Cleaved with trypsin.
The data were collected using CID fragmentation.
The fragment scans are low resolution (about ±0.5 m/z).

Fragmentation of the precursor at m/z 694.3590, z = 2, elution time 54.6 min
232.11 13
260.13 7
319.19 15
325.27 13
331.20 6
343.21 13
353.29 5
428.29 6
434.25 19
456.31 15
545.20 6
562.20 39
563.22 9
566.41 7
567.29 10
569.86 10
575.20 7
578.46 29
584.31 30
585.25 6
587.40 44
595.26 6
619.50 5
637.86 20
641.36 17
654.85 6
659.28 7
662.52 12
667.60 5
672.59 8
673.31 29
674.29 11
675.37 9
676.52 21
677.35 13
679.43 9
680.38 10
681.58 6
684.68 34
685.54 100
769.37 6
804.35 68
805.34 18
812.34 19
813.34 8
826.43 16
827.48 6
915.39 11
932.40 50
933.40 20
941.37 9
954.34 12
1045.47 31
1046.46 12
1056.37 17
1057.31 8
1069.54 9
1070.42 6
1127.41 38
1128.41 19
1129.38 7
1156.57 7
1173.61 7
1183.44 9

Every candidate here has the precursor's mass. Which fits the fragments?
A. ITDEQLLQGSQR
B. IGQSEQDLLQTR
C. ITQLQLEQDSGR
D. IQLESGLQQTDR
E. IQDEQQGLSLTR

Answer C: ITQLQLEQDSGR. For the b and y ions, the match counts are 6 for A, 2 for B, 17 for C, 1 for D and 1 for E.

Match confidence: 99%
Fragment ions: parent-H2O++ (685.54) | y7 (804.35) | y8 (932.40) | y10++ (587.40) | y5 (562.20) | y9 (1045.47) | b5 (584.31) | y6-H2O (673.31) | y10-H2O++ (578.46) | y8 M+1 (933.40) | y11++ (637.86) | y4 (434.25) | y7 M+1 (805.34) | b7 (826.43) | y3 (319.19) | b4 (456.31) | y2 (232.11) | b3 (343.21) | b3-H2O (325.27) | y9 M+1 (1046.46) | y8-NH3 (915.39) | b6-NH3 (680.38) | b5-NH3 (567.29) | y5 M+1 (563.22) | b9 (1069.54) | b6-H2O (679.43) | y10 (1173.61) | b5-H2O (566.41) | b9 M+1 (1070.42) | b7 M+1 (827.48) | y5-NH3 (545.20) | b5 M+1 (585.25) | b6-NH3 M+1 (681.58) | a4 (428.29)